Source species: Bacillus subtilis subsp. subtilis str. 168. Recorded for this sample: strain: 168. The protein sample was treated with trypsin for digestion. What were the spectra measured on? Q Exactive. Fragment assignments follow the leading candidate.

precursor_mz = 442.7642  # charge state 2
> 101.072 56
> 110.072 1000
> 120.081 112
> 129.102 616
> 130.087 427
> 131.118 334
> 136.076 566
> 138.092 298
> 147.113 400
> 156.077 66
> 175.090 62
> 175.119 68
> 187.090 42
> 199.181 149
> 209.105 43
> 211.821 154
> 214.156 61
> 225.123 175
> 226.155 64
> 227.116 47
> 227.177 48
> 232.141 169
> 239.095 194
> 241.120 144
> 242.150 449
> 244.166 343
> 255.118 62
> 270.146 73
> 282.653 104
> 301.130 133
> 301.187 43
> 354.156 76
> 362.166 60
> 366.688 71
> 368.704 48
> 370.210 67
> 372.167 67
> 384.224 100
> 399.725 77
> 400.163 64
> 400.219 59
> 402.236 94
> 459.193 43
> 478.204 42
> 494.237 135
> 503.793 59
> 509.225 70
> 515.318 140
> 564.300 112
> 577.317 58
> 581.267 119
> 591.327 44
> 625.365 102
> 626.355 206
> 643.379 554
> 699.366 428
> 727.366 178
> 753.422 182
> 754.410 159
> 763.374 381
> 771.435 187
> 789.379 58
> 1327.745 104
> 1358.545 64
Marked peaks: 129.102 -> y(1)-H2O+, 643.379 -> y(6)+, 242.150 -> b(2)+, 130.087 -> y(1)-NH3+, 147.113 -> y(1)+, 244.166 -> y(2)+, 626.355 -> y(6)-NH3+, 771.435 -> y(7)+, 753.422 -> y(7)-H2O+, 225.123 -> b(2)-NH3+, 754.410 -> y(7)-NH3+, 515.318 -> y(5)+, 625.365 -> y(6)-H2O+, 384.224 -> y(4)-H2O+, 402.236 -> y(4)+, 370.210 -> b(3)+, 226.155 -> y(2)-H2O+, 214.156 -> a(2)+, 400.219 -> QIGT internal, 101.072 -> immonium Q
Peptide: IQQIGTPK, probability 0.99
Modified residues: none
Molecular formula: C39H69N11O12
Precursor mass error: +1.3 ppm
Explained intensity: 41%
Cleavages seen: 6 of 7
Species: Bacillus subtilis
Observed mass: 883.514 Da
Order not shown by the fragments: G5-T6